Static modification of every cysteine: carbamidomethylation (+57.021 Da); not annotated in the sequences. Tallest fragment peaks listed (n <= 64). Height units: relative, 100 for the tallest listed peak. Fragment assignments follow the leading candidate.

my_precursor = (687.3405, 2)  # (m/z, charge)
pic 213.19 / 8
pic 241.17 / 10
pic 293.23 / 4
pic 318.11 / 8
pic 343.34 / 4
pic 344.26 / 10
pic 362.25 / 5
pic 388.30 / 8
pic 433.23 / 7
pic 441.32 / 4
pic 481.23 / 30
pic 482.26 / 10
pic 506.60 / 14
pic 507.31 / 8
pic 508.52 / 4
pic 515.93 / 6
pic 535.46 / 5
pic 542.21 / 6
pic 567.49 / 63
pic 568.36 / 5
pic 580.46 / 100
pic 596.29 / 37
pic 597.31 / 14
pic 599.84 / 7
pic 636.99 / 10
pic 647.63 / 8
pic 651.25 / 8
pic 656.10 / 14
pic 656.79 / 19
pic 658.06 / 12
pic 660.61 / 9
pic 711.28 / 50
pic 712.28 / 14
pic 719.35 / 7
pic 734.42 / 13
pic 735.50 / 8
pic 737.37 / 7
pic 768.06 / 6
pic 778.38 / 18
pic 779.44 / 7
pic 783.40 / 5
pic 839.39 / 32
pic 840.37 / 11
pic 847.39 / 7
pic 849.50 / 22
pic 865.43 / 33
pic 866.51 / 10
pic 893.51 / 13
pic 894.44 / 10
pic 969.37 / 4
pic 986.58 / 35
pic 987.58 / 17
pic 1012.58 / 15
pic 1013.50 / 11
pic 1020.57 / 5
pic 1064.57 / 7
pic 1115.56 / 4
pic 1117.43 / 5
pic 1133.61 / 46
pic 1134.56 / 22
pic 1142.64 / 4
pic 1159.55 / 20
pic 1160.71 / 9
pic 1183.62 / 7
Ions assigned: y4 = 481.23; y5 +D = 596.29; y6 +D = 711.28; y7 +K = 839.39; y8 +F = 986.58; y9 +F = 1133.61; y9++ = 567.49; b2 +(+26.02)-TI = 241.17; b3 +F = 388.30; b6 +FKD = 778.38; b7 +D = 893.51; b9 +GN = 1064.57; y2-NH3 = 293.23; y8-NH3 = 969.37; y9-H2O = 1115.56; a2 = 213.19; a4 = 507.31; a7 = 865.43; y4 iso1 = 482.26; y5 iso1 = 597.31; y6 iso1 = 712.28; b6 iso1 = 779.44; y7 iso1 = 840.37; y8 iso1 = 987.58; y9 iso1 = 1134.56
Top hit: (+26.02)-TIFFKDDGNYK 25%
Observed mass: 1372.666 Da

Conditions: Sample species: Arabidopsis thaliana. Cleaved with trypsin. Data were collected on LTQ Orbitrap Velos. Fragments were measured at unit resolution, so match them within 0.5 m/z.